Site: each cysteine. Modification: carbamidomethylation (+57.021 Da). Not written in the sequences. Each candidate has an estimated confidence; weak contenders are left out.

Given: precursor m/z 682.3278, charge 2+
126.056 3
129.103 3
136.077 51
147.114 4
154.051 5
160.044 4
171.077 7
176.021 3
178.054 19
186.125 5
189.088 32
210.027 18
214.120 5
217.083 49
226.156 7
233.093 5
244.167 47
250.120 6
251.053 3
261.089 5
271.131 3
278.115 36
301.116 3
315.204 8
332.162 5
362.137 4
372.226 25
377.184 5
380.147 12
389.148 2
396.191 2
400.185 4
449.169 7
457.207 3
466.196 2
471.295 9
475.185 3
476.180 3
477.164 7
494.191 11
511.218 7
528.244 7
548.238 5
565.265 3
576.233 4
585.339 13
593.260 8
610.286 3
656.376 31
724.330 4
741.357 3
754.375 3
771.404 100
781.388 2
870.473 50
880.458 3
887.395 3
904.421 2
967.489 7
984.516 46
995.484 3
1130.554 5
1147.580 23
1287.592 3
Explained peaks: 147.114: y1 +K, 244.167: y2 +P, 315.204: y3 +A, 372.226: y4 +G, 471.295: y5 +V, 585.339: y6 +N, 656.376: y7 +A, 771.404: y8 +D, 870.473: y9 +V, 984.516: y10 +N, 1147.580: y11 +Y, 217.083: b2 +SE, 380.147: b3 +Y, 494.191: b4 +N, 593.260: b5 +V, 129.103: y1-H2O, 226.156: y2-H2O, 754.375: y8-NH3, 967.489: y10-NH3, 1130.554: y11-NH3, 362.137: b3-H2O, 476.180: b4-H2O, 477.164: b4-NH3, 576.233: b5-NH3, 189.088: a2, 466.196: a4, 565.265: a5, 186.125: int. NV-CO, 214.120: int. NV, 250.120: int. YN-CO, 278.115: int. YN, 301.116: int. DAN, 377.184: int. YNV, 400.185: int. NVDA, 136.077: imm Y
Possible sequences:
1) SEYNVDANVGAPK: confident
Elemental formula: C58H90N16O22
Error: -0.4 ppm
Bond coverage: 11 of 12
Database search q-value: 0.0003
Order not fixed by the main ion series: S1-E2

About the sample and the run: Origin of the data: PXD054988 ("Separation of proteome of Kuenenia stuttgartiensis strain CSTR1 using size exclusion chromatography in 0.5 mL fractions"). Sampled organism(s): Candidatus Kuenenia stuttgartensis. Conditions of this sample: run type: fraction series; strain: CSTR1; material: cell extract; extract: size exclusion fraction F17 (0.5 mL); fraction: F17. Proteins were proteolysed with trypsin. Acquisition: HCD on Orbitrap Fusion.